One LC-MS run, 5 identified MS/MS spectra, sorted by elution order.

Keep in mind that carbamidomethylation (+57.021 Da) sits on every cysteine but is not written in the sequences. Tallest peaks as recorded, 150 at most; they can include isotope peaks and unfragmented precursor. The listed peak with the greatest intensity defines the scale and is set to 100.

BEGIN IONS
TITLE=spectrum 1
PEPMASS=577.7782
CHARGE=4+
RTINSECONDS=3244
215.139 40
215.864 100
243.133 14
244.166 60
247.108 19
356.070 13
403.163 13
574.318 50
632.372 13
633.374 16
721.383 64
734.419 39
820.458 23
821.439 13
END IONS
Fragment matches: y2 244.17, y5 574.32, y6 721.38, y7 820.46, b2 243.13, a2 215.14
Candidate: IEDCGHVTKN[Deamidated]GFEVFTQTPK (85%)
PTMs: deamidation on N10
Precursor neutral mass: 2307.084 Da

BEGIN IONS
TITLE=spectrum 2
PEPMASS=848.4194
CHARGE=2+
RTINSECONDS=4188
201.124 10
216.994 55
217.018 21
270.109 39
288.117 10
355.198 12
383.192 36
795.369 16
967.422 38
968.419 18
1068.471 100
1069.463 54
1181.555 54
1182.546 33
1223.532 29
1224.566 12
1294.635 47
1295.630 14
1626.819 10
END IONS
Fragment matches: y8 795.37, y10 967.42, y11 1068.47, y12 1181.56, y13 1294.64, b3 288.12, b3-H2O 270.11, b4-H2O 383.19, internal-SI 201.12, y10 isotope 968.42, y13 isotope 1295.63
Candidate: EASILITGDNFGAGSSR with an M+1 precursor (90%)
PTMs: none
Protein's organism: Streptococcus mutans
Precursor neutral mass: 1694.824 Da (M+1 peak)

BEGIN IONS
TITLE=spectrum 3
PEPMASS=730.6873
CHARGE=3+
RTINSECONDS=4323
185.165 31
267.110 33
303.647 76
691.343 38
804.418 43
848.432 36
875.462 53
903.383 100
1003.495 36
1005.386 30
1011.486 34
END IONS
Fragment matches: y5 691.34, y6 804.42, y7 875.46, b2 267.11, b8 903.38
Candidate: HEITSN[Deamidated]GYVNAQAITQWEK (90%)
PTMs: deamidation on N6
Protein's organism: Streptococcus mutans
Precursor neutral mass: 2189.040 Da

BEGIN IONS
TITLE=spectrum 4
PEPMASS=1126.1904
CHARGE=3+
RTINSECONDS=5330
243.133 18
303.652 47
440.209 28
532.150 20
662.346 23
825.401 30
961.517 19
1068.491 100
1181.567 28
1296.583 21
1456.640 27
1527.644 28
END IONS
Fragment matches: y6 662.35, y7 825.40, y9 1068.49, y10 1181.57, y11 1296.58, y12 1456.64, y13 1527.64, b2 243.13, b5-H2O 440.21
Candidate: ELTGGIYFGQHTLTENSACDINEYSASEIR with an M+1 precursor (85%)
PTMs: only the fixed ones
Protein's organism: Streptococcus mutans
Precursor neutral mass: 3375.549 Da (M+1 peak)

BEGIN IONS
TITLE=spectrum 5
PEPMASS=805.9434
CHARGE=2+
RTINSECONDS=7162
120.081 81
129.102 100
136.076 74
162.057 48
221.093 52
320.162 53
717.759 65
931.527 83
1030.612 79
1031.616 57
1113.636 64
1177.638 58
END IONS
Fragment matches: y8 931.53, y9 1030.61, y10 1177.64, b2 221.09, b3 320.16, y1-H2O 129.10, immonium Y 136.08, y9 isotope 1031.62
Candidate: YGVLM[Oxidation]VTELLQSLK with an M+1 precursor (90%)
PTMs: oxidation on M5
Protein's organism: Streptococcus mutans
Precursor neutral mass: 1609.872 Da (M+1 peak)

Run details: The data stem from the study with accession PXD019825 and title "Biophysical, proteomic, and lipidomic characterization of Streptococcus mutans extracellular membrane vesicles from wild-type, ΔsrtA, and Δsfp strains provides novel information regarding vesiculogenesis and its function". Sample species: Streptococcus mutans serotype C. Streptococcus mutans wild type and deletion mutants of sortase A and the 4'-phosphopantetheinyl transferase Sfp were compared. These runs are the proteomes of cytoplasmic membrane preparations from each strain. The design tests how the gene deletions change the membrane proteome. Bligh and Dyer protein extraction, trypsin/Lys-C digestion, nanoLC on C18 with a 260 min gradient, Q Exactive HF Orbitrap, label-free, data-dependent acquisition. Experimental condition: material: cytoplasmic membrane; medium: Terleckyj defined medium; genotype: sfp deletion. The sample was digested using trypsin. Which instrument? Q Exactive HF.